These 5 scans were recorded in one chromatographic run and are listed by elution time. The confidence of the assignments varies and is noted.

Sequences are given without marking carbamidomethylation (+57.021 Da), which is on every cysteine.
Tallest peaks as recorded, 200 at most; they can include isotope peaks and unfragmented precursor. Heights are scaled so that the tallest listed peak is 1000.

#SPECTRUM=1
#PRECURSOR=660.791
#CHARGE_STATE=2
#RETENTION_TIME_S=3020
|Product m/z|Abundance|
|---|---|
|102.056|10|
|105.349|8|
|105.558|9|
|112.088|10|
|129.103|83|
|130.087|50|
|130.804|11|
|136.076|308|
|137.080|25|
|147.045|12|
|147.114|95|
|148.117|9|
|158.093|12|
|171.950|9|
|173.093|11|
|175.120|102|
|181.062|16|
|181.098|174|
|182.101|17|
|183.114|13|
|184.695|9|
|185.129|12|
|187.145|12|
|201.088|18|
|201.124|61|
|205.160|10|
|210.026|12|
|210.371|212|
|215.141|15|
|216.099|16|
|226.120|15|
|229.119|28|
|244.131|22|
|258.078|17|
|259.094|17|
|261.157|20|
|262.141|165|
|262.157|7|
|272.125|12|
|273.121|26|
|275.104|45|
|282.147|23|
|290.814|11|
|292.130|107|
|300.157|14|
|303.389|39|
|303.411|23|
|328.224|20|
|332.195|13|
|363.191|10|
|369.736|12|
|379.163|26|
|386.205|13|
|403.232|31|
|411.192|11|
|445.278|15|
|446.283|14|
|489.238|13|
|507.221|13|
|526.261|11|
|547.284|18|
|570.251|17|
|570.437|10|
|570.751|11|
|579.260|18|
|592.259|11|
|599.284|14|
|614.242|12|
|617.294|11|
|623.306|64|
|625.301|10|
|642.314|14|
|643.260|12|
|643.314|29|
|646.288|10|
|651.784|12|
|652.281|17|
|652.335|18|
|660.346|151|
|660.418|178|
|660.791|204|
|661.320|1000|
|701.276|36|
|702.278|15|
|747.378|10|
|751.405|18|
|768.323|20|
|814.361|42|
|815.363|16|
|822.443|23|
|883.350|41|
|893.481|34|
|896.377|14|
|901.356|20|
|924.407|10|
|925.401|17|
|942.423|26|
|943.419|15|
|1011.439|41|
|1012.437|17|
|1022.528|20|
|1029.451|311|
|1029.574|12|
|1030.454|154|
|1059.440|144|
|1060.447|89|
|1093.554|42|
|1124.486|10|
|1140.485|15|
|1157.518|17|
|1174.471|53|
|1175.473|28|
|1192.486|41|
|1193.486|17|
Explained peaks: 147.114 -> y1 +K | 262.141 -> y2 +D | 614.242 -> y6 | 701.276 -> y7 +S | 814.361 -> y8 +L | 942.423 -> y9 +Q | 1029.451 -> y10 +S | 1157.518 -> y11 +Q | 579.260 -> y11++ | 292.130 -> b2 +YQ | 379.163 -> b3 +S | 507.221 -> b4 +Q | 1059.440 -> b10 | 1174.471 -> b11 +D | 129.103 -> y1-H2O | 130.087 -> y1-NH3 | 244.131 -> y2-H2O | 924.407 -> y9-H2O | 1011.439 -> y10-H2O | 1140.485 -> y11-NH3 | 570.251 -> y11-H2O++ | 275.104 -> b2-NH3 | 651.784 -> precursor-H2O++ | 652.281 -> precursor-NH3++ | 660.791 -> precursor++ | 183.114 -> internal LS-H2O | 201.124 -> internal LS | 216.099 -> internal QS | 136.076 -> Imm-Y | 137.080 -> Imm-Y iso1 | 148.117 -> y1 iso1 | 570.751 -> y11-H2O++ iso1 | 702.278 -> y7 iso1 | 815.363 -> y8 iso1 | 943.419 -> y9 iso1 | 1012.437 -> y10-H2O iso1 | 1030.454 -> y10 iso1 | 1060.447 -> b10 iso1 | 1175.473 -> b11 iso1
Sequence: YQSQLSSAGDDK plus a sodium ion in place of a proton (+21.982 Da), site not determined (probable)
Taxon: Drosophila melanogaster
Neutral mass: 1319.567 Da

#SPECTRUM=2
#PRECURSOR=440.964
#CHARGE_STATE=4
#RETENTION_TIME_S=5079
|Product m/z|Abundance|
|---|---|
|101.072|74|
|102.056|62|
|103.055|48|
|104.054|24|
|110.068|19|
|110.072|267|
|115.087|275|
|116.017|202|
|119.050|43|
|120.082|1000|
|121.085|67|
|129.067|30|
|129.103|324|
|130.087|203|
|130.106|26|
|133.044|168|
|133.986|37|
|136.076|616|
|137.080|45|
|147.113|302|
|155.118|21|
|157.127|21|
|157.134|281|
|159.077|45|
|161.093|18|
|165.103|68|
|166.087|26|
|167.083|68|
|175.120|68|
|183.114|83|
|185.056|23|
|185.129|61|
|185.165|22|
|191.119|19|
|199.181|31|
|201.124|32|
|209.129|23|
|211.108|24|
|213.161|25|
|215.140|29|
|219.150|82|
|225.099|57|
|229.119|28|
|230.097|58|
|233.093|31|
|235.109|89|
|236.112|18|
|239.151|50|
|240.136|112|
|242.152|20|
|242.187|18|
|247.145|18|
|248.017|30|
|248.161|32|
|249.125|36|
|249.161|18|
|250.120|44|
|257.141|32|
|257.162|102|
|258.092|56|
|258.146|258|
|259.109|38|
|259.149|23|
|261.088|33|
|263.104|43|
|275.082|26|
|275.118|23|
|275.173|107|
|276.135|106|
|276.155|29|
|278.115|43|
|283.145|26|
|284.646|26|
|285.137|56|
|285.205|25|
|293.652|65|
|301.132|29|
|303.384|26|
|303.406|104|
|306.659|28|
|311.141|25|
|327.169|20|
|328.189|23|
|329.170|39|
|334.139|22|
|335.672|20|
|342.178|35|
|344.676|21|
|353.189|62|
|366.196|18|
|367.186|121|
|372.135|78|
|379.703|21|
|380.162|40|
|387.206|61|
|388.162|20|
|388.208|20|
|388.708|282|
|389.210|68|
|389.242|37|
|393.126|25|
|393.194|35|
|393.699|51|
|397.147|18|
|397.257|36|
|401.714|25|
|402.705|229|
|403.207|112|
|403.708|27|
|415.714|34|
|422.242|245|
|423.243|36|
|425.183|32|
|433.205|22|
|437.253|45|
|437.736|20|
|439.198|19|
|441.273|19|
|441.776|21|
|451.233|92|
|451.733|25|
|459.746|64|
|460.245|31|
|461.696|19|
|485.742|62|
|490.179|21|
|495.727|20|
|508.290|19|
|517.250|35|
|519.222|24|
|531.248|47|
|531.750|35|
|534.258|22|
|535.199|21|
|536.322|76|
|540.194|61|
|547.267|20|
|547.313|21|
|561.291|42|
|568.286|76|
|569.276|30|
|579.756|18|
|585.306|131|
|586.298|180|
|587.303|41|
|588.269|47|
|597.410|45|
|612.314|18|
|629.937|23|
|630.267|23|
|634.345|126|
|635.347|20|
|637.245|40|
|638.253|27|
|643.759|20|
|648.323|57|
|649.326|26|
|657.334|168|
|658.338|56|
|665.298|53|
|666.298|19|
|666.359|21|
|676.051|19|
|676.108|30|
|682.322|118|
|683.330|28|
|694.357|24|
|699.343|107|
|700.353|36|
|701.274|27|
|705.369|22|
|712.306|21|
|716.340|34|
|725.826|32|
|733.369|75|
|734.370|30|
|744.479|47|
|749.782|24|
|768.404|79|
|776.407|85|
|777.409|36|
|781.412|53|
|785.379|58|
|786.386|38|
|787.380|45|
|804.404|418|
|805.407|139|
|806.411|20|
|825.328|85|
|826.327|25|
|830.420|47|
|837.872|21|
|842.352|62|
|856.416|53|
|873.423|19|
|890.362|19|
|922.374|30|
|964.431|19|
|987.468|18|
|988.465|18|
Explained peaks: 147.113 -> y1 +K | 275.173 -> y2 +Q | 422.242 -> y3 +F | 585.306 -> y4 +Y | 699.343 -> y5 +N | 285.205 -> b2 +KR | 586.298 -> b5 +GED | 293.652 -> b5++ | 733.369 -> b6 +F | 367.186 -> b6++ | 804.404 -> b7 +A | 402.705 -> b7++ | 451.233 -> b8++ +P | 531.248 -> b9++ +C | 588.269 -> b10++ +N | 129.103 -> y1-H2O | 130.087 -> y1-NH3 | 257.162 -> y2-H2O | 258.146 -> y2-NH3 | 682.322 -> y5-NH3 | 842.352 -> y6-NH3 | 568.286 -> b5-H2O | 569.276 -> b5-NH3 | 284.646 -> b5-H2O++ | 285.137 -> b5-NH3++ | 716.340 -> b6-NH3 | 787.380 -> b7-NH3 | 393.699 -> b7-H2O++ | 579.756 -> b10-NH3++ | 705.369 -> a6 | 776.407 -> a7 | 230.097 -> internal PC-CO | 235.109 -> internal DF-CO | 250.120 -> internal NY-CO | 258.092 -> internal PC | 263.104 -> internal DF | 275.082 -> internal CN | 276.135 -> internal FQ | 278.115 -> internal NY | 283.145 -> internal YF-CO | 311.141 -> internal YF | 334.139 -> internal DFA | 372.135 -> internal PCN | 425.183 -> internal NYF | 439.198 -> internal YFQ | 535.199 -> internal PCNY | 101.072 -> Imm-Q | 102.056 -> Imm-E | 120.082 -> Imm-F | 133.044 -> Imm-C(cam) | 136.076 -> Imm-Y | 121.085 -> Imm-F iso1 | 130.106 -> y1-H2O iso1 | 137.080 -> Imm-Y iso1 | 236.112 -> internal DF-CO iso1 | 259.149 -> y2-NH3 iso1 | 403.207 -> b7++ iso1 | 403.708 -> b7++ iso2 | 423.243 -> y3 iso1 | 451.733 -> b8++ iso1 | 531.750 -> b9++ iso1 | 587.303 -> b5 iso1 | 683.330 -> y5-NH3 iso1 | 700.353 -> y5 iso1 | 734.370 -> b6 iso1 | 777.409 -> a7 iso1 | 805.407 -> b7 iso1 | 806.411 -> b7 iso2
Sequence: KRGEDFAPCNYFQK selected as M+1 (secure)
Molecular formula: C78H114N22O23S
Neutral mass: 1759.827 Da (M+1 peak)
Stretches of unproven order: K1-R2, G3-D5

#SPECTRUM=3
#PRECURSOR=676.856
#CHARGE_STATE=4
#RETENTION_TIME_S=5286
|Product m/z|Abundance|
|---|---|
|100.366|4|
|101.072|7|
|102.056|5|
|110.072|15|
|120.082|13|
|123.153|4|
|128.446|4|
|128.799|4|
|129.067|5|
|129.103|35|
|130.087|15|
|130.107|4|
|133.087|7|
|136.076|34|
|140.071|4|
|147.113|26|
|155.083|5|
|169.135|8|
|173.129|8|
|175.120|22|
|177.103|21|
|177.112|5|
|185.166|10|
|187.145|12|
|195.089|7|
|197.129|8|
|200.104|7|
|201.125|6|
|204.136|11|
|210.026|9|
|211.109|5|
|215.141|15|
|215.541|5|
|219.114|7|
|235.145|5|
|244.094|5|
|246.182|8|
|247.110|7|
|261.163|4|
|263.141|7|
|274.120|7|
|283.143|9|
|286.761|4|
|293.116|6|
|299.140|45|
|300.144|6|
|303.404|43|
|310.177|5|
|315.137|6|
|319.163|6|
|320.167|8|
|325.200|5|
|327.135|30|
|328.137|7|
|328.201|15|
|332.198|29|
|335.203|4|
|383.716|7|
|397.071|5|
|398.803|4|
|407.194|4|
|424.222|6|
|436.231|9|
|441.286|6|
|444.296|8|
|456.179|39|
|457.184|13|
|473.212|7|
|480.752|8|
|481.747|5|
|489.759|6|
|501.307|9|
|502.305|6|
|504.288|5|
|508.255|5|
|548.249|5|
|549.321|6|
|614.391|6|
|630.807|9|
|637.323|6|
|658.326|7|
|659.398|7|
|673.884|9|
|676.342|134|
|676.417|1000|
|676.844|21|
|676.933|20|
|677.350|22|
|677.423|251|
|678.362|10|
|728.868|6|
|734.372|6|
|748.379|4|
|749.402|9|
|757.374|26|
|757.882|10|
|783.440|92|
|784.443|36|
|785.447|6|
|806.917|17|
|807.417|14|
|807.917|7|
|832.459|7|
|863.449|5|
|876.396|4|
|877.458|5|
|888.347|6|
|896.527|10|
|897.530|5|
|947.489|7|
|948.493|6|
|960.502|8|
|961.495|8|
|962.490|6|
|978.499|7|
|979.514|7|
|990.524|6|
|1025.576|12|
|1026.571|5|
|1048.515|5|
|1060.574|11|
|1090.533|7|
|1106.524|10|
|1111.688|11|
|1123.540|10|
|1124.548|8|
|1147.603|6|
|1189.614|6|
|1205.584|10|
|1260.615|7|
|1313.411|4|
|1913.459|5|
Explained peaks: 147.113 -> y1 +K | 310.177 -> y2 +Y | 424.222 -> y3 +N | 1123.540 -> y9 | 1260.615 -> y10 +H | 630.807 -> y10++ | 728.868 -> y12++ +PV | 757.374 -> y13++ +G | 806.917 -> y14++ +V | 863.449 -> y15++ +L | 436.231 -> b4 | 549.321 -> b5 +L | 749.402 -> b7 +EA | 877.458 -> b8 +Q | 978.499 -> b9 +T | 489.759 -> b9++ | 129.103 -> y1-H2O | 130.087 -> y1-NH3 | 407.194 -> y3-NH3 | 1106.524 -> y9-NH3 | 748.379 -> y13-H2O++ | 1189.614 -> y21-H2O++ | 960.502 -> b9-H2O | 480.752 -> b9-H2O++ | 832.459 -> b16-H2O++ | 508.255 -> internal HQLE | 101.072 -> Imm-Q | 102.056 -> Imm-E | 110.072 -> Imm-H | 136.076 -> Imm-Y | 130.107 -> y1-H2O iso1 | 757.882 -> y13++ iso1 | 807.417 -> y14++ iso1 | 807.917 -> y14++ iso2 | 1124.548 -> y9 iso1
Sequence: IGHQLEAQTLVGPVHTQQNVENYK selected as M+1 (secure)
Molecular formula: C118H187N35O38
Taxon: Drosophila melanogaster
Neutral mass: 2703.395 Da (M+1 peak)
Stretches of unproven order: I1-Q4, E6-A7, P13-V14, T16-E21

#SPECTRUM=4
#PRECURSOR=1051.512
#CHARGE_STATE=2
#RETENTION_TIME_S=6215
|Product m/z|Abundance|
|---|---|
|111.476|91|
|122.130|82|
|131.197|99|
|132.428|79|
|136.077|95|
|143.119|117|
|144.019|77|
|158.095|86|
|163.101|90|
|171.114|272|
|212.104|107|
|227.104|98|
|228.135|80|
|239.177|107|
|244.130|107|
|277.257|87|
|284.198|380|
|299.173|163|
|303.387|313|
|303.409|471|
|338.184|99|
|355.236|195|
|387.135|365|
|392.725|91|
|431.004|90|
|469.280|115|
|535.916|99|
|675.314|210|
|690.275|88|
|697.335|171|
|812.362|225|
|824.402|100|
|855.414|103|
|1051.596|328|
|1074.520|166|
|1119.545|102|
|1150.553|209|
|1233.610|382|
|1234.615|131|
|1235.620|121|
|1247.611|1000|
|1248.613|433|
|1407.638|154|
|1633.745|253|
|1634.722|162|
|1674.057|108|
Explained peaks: 697.335 -> y5 | 812.362 -> y6 +D | 1150.553 -> y9 +PQI | 1247.611 -> y10 +P | 1407.638 -> y11 +C | 1633.745 -> y13 +PE | 171.114 -> b2 +AV | 284.198 -> b3 +L | 355.236 -> b4 +A | 469.280 -> b5 +N | 855.414 -> b8 +PEC | 143.119 -> a2 | 212.104 -> internal NP | 227.104 -> internal PE | 299.173 -> internal LAN | 387.135 -> internal PEC | 136.077 -> Imm-Y | 1248.613 -> y10 iso1
Sequence: AVLANPECPPQIDW[Oxidation]ANYK (favoured)
Neutral mass: 2101.009 Da

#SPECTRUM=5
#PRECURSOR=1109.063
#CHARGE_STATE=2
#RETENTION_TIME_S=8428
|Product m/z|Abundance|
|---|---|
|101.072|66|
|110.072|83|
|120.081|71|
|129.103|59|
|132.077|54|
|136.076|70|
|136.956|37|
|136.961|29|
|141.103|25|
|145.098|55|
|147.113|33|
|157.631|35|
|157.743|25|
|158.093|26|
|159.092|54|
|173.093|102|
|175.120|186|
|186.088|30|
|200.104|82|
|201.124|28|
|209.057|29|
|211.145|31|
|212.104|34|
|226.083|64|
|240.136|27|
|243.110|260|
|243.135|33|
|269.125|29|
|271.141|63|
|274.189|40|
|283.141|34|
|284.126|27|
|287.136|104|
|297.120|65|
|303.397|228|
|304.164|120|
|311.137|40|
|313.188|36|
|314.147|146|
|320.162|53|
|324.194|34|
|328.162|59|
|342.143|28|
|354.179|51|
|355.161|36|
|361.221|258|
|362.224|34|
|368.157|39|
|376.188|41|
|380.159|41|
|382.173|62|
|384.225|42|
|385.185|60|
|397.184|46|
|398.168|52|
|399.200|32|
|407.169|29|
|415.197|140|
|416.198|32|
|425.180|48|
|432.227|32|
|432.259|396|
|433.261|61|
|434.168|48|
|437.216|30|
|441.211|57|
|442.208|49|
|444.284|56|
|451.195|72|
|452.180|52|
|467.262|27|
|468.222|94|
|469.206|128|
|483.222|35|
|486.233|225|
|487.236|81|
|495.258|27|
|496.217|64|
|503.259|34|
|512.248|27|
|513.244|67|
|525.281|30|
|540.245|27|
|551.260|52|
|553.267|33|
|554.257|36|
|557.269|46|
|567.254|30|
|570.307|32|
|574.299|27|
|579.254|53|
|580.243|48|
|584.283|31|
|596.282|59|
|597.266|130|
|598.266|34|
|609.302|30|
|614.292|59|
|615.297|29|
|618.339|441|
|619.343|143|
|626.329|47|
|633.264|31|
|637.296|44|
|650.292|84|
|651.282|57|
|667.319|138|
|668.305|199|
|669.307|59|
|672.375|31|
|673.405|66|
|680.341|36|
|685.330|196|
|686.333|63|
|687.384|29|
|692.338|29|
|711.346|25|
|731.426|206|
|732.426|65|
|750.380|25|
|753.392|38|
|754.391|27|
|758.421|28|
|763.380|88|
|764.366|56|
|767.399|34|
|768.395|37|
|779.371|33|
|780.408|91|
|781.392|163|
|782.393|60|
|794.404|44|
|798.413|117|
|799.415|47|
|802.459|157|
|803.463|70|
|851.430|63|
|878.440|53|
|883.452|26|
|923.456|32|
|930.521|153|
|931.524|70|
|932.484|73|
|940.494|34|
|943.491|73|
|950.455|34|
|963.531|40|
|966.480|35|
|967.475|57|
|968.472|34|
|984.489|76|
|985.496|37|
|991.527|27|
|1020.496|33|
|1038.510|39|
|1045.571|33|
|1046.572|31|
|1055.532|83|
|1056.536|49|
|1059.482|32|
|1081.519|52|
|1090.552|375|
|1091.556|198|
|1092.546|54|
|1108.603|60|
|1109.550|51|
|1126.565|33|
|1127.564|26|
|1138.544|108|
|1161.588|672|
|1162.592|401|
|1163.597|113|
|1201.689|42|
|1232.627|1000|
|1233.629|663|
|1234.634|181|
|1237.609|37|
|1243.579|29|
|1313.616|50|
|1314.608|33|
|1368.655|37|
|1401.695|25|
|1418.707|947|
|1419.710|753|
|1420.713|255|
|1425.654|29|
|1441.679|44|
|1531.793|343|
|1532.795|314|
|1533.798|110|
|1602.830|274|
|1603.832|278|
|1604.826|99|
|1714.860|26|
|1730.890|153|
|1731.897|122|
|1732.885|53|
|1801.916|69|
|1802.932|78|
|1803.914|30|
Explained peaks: 175.120 -> y1 +R | 274.189 -> y2 +V | 361.221 -> y3 +S | 432.259 -> y4 +A | 618.339 -> y5 +W | 731.426 -> y6 +L | 802.459 -> y7 +A | 930.521 -> y8 +Q | 1090.552 -> y9 +C | 1161.588 -> y10 +A | 1232.627 -> y11 +A | 1418.707 -> y12 +W | 1531.793 -> y13 +L | 1602.830 -> y14 +A | 1730.890 -> y15 +Q | 1801.916 -> y16 +A | 173.093 -> b2 +TA | 287.136 -> b3 +N | 415.197 -> b4 +Q | 486.233 -> b5 +A | 614.292 -> b6 +Q | 685.330 -> b7 +A | 798.413 -> b8 +L | 984.489 -> b9 +W | 1055.532 -> b10 +A | 1126.565 -> b11 +A | 158.093 -> y1-NH3 | 269.125 -> b3-H2O | 397.184 -> b4-H2O | 398.168 -> b4-NH3 | 468.222 -> b5-H2O | 469.206 -> b5-NH3 | 596.282 -> b6-H2O | 597.266 -> b6-NH3 | 667.319 -> b7-H2O | 668.305 -> b7-NH3 | 780.408 -> b8-H2O | 781.392 -> b8-NH3 | 966.480 -> b9-H2O | 967.475 -> b9-NH3 | 1038.510 -> b10-NH3 | 145.098 -> a2 | 186.088 -> internal AN | 200.104 -> internal QA | 243.110 -> internal NQ | 271.141 -> internal AQA | 313.188 -> internal QAL | 314.147 -> internal ANQ | 328.162 -> internal QAQ | 384.225 -> internal AQAL | 385.185 -> internal ANQA | 399.200 -> internal QAQA | 442.208 -> internal NQAQ | 101.072 -> Imm-Q | 159.092 -> Imm-W | 362.224 -> y3 iso1 | 416.198 -> b4 iso1 | 433.261 -> y4 iso1 | 487.236 -> b5 iso1 | 598.266 -> b6-NH3 iso1 | 615.297 -> b6 iso1 | 619.343 -> y5 iso1 | 669.307 -> b7-NH3 iso1 | 686.333 -> b7 iso1 | 732.426 -> y6 iso1 | 782.393 -> b8-NH3 iso1 | 799.415 -> b8 iso1 | 803.463 -> y7 iso1 | 931.524 -> y8 iso1 | 968.472 -> b9-NH3 iso1 | 985.496 -> b9 iso1 | 1056.536 -> b10 iso1 | 1091.556 -> y9 iso1 | 1127.564 -> b11 iso1 | 1162.592 -> y10 iso1 | 1163.597 -> y10 iso2 | 1233.629 -> y11 iso1 | 1234.634 -> y11 iso2 | 1419.710 -> y12 iso1 | 1420.713 -> y12 iso2 | 1532.795 -> y13 iso1 | 1533.798 -> y13 iso2 | 1603.832 -> y14 iso1 | 1604.826 -> y14 iso2 | 1731.897 -> y15 iso1 | 1802.932 -> y16 iso1
Sequence: TANQAQALWAACQALWASVR selected as M+1 (secure)
Molecular formula: C97H150N30O28S
Taxon: Drosophila melanogaster
Neutral mass: 2216.111 Da (M+1 peak)
Stretches of unproven order: T1-A2

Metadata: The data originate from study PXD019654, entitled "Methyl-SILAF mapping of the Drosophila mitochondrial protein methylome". This sample is of Drosophila melanogaster origin. Protein cleavage by trypsin. The fragments were produced by HCD.